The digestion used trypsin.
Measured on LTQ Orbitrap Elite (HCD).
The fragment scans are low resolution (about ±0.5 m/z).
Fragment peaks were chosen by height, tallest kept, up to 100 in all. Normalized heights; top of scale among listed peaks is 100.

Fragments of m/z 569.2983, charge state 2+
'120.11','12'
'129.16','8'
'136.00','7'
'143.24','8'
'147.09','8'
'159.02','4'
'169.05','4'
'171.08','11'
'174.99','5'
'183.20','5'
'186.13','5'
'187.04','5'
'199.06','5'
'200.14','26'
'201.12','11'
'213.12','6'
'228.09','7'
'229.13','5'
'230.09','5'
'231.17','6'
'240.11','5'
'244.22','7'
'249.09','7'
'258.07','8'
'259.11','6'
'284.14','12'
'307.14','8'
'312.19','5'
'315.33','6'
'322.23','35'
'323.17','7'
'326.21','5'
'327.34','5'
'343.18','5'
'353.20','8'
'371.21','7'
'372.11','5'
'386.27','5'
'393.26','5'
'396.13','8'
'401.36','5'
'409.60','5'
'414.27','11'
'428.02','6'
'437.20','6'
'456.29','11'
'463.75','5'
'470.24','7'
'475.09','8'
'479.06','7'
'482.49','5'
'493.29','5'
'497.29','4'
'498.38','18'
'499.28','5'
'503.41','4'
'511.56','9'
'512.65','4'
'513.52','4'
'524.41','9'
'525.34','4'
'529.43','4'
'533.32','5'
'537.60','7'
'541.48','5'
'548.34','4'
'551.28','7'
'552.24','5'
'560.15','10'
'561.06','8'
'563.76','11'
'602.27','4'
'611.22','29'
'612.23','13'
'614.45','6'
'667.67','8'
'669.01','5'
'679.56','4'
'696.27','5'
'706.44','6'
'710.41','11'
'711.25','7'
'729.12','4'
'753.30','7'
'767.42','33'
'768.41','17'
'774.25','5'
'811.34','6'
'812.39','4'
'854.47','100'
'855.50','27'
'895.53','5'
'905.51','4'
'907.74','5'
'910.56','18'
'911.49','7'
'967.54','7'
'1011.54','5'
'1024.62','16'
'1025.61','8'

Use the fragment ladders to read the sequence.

Taking the precursor at m/z 569.2983 with its charge of 2+, we get a neutral mass of 1136.582 Da.

Take water plus a proton (19.018) as the start and read the y series from the C-terminus:
y2 322.23: +303.21 = a gap that fits F + R, or M(+15.99) + R (order open)
y3 437.20: +114.97 = D
y4 524.41: +87.21 = S
y5 611.22: +86.81 = S
y6 710.41: +99.19 = V
y7 767.42: +57.01 = G
y8 854.47: +87.05 = S
y9 967.54: +113.07 = L/I
y10 1024.62: +57.08 = G
From: last y ion; to: whole peptide (MH+); difference: 112.97 = L/I

The b series goes from the N-terminus, and its starting value is a proton (1.007):
b2 171.08: +170.07 = a gap that fits A + V, or G + L/I (order open)
b3 284.14: +113.06 = L/I
b4 371.21: +87.07 = S
b 614.45: +243.24 = a gap that fits D + K/Q, or E + N, or G + W, or R + S (order open)

So far the sequence reads LGLSGVSSD[303.21 Da], with masses in place of the unread parts. L stands for leucine or isoleucine, which have the same mass.

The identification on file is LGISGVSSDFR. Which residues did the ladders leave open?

303.21 Da is FR, whose residues add up to 303.170.
Calculated mass 1136.583 Da; observed 1136.582 Da.

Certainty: secure, 99%
Assignments:
| m/z | ion |
|---|---|
| 120.11 | F immonium |
| 143.24 | a2 |
| 171.08 | b2 |
| 284.14 | b3 |
| 322.23 | y2 |
| 343.18 | a4 |
| 353.20 | b4-H2O |
| 371.21 | b4 |
| 437.20 | y3 |
| 524.41 | y4 |
| 560.15 | precursor-H2O++ |
| 611.22 | y5 |
| 612.23 | y5 isotope |
| 614.45 | b7 |
| 710.41 | y6 |
| 767.42 | y7 |
| 768.41 | y7 isotope |
| 854.47 | y8 |
| 855.50 | y8 isotope |
| 967.54 | y9 |
| 1024.62 | y10 |
| 1025.61 | y10 isotope |